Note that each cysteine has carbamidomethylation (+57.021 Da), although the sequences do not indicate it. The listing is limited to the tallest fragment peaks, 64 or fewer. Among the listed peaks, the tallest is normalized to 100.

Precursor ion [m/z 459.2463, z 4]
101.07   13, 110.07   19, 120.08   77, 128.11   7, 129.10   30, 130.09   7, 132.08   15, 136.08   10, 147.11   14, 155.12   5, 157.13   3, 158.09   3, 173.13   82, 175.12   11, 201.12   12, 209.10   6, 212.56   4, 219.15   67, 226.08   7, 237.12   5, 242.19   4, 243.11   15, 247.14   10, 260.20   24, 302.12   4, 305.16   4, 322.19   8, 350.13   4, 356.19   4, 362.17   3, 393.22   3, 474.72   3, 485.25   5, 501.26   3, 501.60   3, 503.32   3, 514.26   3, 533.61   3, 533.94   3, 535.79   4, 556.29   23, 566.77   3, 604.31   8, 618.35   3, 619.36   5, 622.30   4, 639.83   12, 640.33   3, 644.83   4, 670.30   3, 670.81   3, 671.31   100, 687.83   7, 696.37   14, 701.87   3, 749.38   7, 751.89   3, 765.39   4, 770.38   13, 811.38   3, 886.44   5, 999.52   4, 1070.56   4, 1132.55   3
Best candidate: TVNQLAHALHMDKDLK
ID confidence: confident, 99%
Could also be: none
Modifications: none | Calculated monoisotopic mass: 1832.9567 Da | Precursor error: -0.3 ppm | Bond coverage: 12 of 15 | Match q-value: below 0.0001 | From protein: Mitofusin-1 (Mfn1, Q811U4) | Measured neutral mass: 1832.956 Da
Ions assigned: 101.07 [Imm-Q]; 110.07 [Imm-H]; 129.10 [y1-H2O]; 130.09 [y1-NH3]; 147.11 [y1]; 173.13 [a2]; 201.12 [b2]; 242.19 [y2-H2O]; 260.20 [y2]; 356.19 [internal NQL]; 393.22 [internal LAHA]; 503.32 [y4]; 535.79 [y9^2]; 604.31 [y10^2]; 618.35 [y5]; 639.83 [y11^2]; 696.37 [y12^2]; 749.38 [y6]; 751.89 [y13-NH3^2]; 886.44 [y7]; 999.52 [y8]; 1070.56 [y9]
Likely co-fragmented peptide: FVDAYFR, 2+, precursor 459.23. Ions: 175.12 [y1]; 247.14 [b2]; 322.19 [y2]; 362.17 [b3]; 485.25 [y3]; 556.29 [y4]; 671.31 [y5]; 770.38 [y6]

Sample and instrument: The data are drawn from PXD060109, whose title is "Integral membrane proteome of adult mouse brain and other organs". The sample was sourced from Mus musculus. Experimental condition: genotype: wild type; material: heart; extract: integral membrane fraction (carbonate-extracted); time: adult. The enzyme used for digestion was trypsin.